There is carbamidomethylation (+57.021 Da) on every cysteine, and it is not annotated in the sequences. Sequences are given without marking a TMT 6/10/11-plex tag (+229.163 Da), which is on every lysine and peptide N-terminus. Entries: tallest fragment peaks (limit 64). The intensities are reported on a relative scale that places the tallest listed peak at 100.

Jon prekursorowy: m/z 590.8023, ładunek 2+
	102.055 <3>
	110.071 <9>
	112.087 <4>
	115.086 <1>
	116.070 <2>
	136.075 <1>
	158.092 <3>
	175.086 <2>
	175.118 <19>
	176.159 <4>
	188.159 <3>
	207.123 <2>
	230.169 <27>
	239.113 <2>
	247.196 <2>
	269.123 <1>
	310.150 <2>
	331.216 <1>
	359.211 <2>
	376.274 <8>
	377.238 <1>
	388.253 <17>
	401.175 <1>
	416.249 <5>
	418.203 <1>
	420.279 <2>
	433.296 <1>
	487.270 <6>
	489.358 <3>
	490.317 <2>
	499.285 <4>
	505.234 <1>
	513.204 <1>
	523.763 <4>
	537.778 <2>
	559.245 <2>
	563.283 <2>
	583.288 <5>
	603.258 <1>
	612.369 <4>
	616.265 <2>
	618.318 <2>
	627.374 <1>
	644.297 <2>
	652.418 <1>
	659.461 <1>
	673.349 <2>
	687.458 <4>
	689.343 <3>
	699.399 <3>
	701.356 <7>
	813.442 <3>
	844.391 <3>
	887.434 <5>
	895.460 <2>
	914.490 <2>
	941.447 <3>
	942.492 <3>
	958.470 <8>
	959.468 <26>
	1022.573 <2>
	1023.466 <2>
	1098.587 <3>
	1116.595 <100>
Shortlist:
- WM[Oxidation]LSNER (highly likely)
Modifications: oxidation on M2; Monoisotopic mass: 1179.5909 Da; Mass error: -0.8 ppm; Bond coverage: 5 of 6; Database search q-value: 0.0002; Order not fixed by the main ion series: N5-E6
Ion assignments: 175.118 -> y1 | 418.203 -> y3 | 505.234 -> y4 | 618.318 -> y5 | 416.249 -> b1 | 563.283 -> b2 | 158.092 -> y1-NH3 | 401.175 -> y3-NH3 | 701.356 -> y6-CH4SO | 499.285 -> b2-CH4SO | 612.369 -> b3-CH4SO | 699.399 -> b4-CH4SO | 813.442 -> b5-CH4SO | 388.253 -> a1 | 102.055 -> imm. E | 112.087 -> imm. R-NH3 | 230.169 -> tag ion

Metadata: The material is from Nematostella vectensis. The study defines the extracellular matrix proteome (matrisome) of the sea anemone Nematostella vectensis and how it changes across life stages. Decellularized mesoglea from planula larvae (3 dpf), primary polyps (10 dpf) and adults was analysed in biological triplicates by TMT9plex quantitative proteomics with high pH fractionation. Experimental condition: material: decellularized mesoglea (extracellular matrix). enzyme=trypsin. Measurements were performed with Q Exactive as the instrument.